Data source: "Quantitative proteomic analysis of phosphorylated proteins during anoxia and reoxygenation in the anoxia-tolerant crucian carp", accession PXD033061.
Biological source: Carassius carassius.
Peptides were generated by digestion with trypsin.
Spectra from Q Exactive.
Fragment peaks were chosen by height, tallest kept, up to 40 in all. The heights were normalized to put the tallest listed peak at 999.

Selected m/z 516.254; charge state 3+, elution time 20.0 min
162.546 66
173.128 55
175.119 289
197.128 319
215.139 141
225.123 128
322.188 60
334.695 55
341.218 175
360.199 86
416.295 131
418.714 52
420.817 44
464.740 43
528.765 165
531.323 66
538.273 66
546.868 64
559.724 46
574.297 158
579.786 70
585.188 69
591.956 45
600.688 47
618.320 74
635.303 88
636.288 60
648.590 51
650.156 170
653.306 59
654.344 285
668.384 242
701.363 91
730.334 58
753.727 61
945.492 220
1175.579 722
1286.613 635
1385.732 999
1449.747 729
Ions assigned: 175.119 -> y1 +R | 416.295 -> y3 +IK | 531.323 -> y4 +D | 668.384 -> y5 +H | 334.695 -> y5^2+ | 945.492 -> y7 +NY | 1175.579 -> y9 +TE | 464.740 -> y7-17^2+ | 528.765 -> y8-18^2+ | 579.786 -> y9-17^2+ | 1286.613 -> y10-18 | 225.123 -> b2-18 | 215.139 -> a2
Proposed peptide: ELETENYHDIKR, 99%
Matched intensity: 42%
Bond coverage: 6 of 11
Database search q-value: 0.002
Observed mass: 1545.740 Da